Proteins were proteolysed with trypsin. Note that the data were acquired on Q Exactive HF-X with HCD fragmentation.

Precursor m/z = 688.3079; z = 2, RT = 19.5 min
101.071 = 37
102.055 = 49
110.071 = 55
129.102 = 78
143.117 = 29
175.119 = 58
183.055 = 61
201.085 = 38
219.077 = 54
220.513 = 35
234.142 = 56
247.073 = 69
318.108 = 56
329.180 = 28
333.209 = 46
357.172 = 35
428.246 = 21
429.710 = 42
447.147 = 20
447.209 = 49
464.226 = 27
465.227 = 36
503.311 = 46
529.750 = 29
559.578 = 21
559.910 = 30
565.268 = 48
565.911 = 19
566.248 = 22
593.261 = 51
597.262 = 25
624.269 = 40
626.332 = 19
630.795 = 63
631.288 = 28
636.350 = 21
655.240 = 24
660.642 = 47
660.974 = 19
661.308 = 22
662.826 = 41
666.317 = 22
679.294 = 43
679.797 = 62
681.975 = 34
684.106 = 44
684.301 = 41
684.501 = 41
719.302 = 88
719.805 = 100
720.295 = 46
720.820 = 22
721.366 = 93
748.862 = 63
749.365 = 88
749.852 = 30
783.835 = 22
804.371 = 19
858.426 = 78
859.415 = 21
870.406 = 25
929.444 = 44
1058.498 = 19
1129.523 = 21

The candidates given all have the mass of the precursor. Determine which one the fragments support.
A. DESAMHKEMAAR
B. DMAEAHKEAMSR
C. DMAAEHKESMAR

Choice B (DMAEAHKEAMSR). Matched b and y ions: 2 for A, 17 for B and 14 for C.

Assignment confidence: 0.99
Fragment assignments: y(1) (175.119) | y(4) (464.226) | y(5) (593.261) | y(6) (721.366) | y(7) (858.426) | y(7)++ (429.710) | y(8) (929.444) | y(8)++ (465.227) | y(9) (1058.498) | y(9)++ (529.750) | y(10) (1129.523) | y(10)++ (565.268) | y(11)++ (630.795) | b(2) (247.073) | b(3) (318.108) | b(4) (447.147) | b(6) (655.240) | y(4)-NH3 (447.209) | a(2) (219.077) | precursor-H2O++ (679.294) | precursor-NH3++ (679.797) | int KEA (329.180) | immonium E (102.055) | immonium H (110.071)